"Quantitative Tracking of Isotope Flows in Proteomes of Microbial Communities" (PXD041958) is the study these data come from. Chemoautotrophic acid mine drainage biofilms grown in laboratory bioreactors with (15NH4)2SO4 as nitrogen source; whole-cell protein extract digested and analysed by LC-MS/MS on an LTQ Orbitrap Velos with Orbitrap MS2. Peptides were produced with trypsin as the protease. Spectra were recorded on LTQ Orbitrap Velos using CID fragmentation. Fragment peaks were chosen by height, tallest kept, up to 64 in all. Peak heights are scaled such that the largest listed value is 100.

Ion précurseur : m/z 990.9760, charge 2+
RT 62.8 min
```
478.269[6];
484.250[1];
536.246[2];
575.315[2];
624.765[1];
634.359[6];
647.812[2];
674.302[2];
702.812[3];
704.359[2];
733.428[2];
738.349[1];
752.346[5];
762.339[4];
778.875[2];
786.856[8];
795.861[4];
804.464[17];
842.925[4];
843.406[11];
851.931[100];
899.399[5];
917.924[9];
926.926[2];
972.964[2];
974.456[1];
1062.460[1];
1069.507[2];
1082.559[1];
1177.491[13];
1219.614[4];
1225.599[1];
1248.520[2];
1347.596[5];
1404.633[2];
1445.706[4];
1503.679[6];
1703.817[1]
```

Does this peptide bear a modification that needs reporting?
No reportable modification.

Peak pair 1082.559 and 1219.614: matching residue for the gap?
With a residue mass of 137.059, histidine (H) matches the gap of 137.055.

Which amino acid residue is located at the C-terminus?
Lysine [K].

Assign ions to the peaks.
478.269 [y4]; 484.250 [internal TRPE]; 536.246 [b4]; 624.765 [b10(2+)]; 634.359 [y6]; 674.302 [b11(2+)]; 702.812 [b12(2+)]; 733.428 [y7]; 752.346 [b13(2+)]; 762.339 [b6]; 786.856 [b14-18(2+)]; 795.861 [b14(2+)]; 804.464 [y8]; 842.925 [y15-18(2+)]; 843.406 [b15-18(2+)]; 851.931 [y15(2+)]; 899.399 [b7]; 917.924 [b16(2+)]; 1062.460 [b8]; 1082.559 [y10]; 1177.491 [b9]; 1219.614 [y11]; 1248.520 [b10]; 1347.596 [b11]; 1445.706 [y13]; 1503.679 [b13]

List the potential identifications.
YDTRPEHYDAVGVSLMK, probability 99%